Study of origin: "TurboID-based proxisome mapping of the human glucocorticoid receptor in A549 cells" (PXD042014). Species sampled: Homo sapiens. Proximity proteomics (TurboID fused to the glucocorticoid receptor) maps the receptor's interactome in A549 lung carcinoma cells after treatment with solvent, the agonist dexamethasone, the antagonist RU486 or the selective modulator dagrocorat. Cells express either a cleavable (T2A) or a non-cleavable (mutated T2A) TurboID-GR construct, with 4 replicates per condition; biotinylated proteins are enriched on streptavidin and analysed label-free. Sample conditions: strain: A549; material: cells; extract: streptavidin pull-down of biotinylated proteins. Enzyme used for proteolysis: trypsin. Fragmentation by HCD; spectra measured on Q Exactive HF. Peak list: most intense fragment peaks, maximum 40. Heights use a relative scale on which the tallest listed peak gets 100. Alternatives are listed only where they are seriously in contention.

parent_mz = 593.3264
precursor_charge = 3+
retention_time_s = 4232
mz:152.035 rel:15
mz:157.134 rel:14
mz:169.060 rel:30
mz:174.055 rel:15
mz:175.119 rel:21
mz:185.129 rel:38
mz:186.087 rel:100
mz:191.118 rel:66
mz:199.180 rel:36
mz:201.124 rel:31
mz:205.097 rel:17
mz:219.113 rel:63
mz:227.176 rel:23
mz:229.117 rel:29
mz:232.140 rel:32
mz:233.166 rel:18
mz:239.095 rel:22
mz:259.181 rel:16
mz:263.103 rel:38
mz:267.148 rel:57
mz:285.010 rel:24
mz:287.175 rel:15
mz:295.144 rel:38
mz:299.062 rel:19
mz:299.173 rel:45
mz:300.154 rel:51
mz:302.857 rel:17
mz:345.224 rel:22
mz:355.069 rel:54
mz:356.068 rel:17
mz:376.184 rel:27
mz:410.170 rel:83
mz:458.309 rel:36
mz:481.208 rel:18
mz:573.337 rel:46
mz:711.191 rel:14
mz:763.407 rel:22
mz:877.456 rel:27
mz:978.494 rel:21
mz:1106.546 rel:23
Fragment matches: 175.119 y1 +R | 232.140 y2 +G | 345.224 y3 +I | 458.309 y4 +L | 573.337 y5 +D | 287.175 y5 2+ | 763.407 y6 +W[+3.9949] | 877.456 y7 +N | 978.494 y8 +T | 1106.546 y10 +GA | 186.087 b2 +GQ | 299.173 b3 +L | 169.060 b2-NH3
Putative peptide: GQLLIFGATNW[+3.9949]DLIGR
Confidence: fairly high, 90%
Monoisotopic mass: 1776.9523 Da | Share of listed intensity explained: 34% | Protein: Protein RCC2 (RCC2, Q9P258) | Protein's organism: Homo sapiens | Stretches of unproven order: G1-Q2, L4-F6, G7-A8